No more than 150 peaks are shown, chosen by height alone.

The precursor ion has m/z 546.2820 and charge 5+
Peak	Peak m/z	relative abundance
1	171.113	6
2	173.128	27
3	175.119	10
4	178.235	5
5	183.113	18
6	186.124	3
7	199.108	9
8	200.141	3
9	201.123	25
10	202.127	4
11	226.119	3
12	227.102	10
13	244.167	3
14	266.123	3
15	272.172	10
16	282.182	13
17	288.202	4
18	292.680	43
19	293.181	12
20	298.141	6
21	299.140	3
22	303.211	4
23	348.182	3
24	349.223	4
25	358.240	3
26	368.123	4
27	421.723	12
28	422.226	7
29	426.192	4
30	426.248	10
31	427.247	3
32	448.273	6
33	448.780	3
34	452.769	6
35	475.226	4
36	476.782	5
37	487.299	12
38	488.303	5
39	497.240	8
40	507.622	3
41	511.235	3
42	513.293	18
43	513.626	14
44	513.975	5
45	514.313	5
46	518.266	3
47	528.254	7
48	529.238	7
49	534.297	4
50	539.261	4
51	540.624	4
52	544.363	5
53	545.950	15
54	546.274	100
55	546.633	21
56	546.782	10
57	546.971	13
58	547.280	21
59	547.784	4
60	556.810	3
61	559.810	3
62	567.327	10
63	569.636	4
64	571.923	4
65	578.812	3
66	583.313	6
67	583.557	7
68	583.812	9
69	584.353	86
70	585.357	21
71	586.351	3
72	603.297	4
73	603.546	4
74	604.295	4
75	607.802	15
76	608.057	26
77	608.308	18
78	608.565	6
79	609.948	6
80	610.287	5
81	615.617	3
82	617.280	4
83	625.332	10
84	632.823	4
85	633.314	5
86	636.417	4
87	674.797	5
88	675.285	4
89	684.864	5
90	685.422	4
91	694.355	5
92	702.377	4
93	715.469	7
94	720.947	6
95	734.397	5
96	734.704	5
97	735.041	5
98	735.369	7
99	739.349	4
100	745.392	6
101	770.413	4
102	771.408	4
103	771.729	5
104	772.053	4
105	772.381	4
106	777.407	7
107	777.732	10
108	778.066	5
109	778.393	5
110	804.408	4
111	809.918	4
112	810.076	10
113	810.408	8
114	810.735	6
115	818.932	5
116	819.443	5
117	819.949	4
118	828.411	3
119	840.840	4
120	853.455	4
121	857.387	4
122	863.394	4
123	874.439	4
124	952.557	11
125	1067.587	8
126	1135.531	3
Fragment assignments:
| m/z | ion |
|---|---|
| 175.12 | y1 +R |
| 272.17 | y2 +P |
| 487.30 | y4 +SK |
| 584.35 | y5 +P |
| 292.68 | y5++ |
| 349.22 | y6++ +L |
| 448.27 | y8++ +PT |
| 952.56 | y9 +G |
| 476.78 | y9++ |
| 1067.59 | y10 +D |
| 534.30 | y10++ |
| 770.41 | y15++ |
| 818.93 | y16++ +P |
| 734.70 | y21+++ |
| 810.08 | y23+++ +PE |
| 201.12 | b2 +VT |
| 567.33 | y5-NH3 |
| 853.46 | y17-H3PO4++ |
| 183.11 | b2-H2O |
| 282.18 | b3-H2O |
| 173.13 | a2 |
| 171.11 | PT-CO internal |
| 199.11 | PT internal |
| 200.14 | AK internal |
| 227.10 | PE internal |
| 298.14 | PEA internal |
| 497.24 | PEAQA internal |
| 625.33 | PEAQAK internal |
| 202.13 | b2 iso1 |
| 293.18 | y5++ iso1 |
| 488.30 | y4 iso1 |
| 585.36 | y5 iso1 |
| 735.04 | y21+++ iso1 |
| 810.41 | y23+++ iso1 |
| 810.74 | y23+++ iso2 |
Proposed peptide: VTVPEAQAKS(+79.97)PTAGDKDGPTLPSKPR
Est. probability: 98%
Chemical formula: C114H192N33O42P | Error: +3.5 ppm | Backbone bonds with an ion: 13 of 25 | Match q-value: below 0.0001 | Species: Mus musculus | Measured neutral mass: 2726.374 Da | Order taken from the database: V1-T2, P4-E5, A6-S10, T12-K16, P19-T20, S23-K24

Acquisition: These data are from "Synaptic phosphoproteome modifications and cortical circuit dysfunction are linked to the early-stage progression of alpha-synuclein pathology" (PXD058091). Origin (species): Mus musculus. Proteins were proteolysed with trypsin. Fragment spectra were generated by HCD and measured on Orbitrap Fusion Lumos.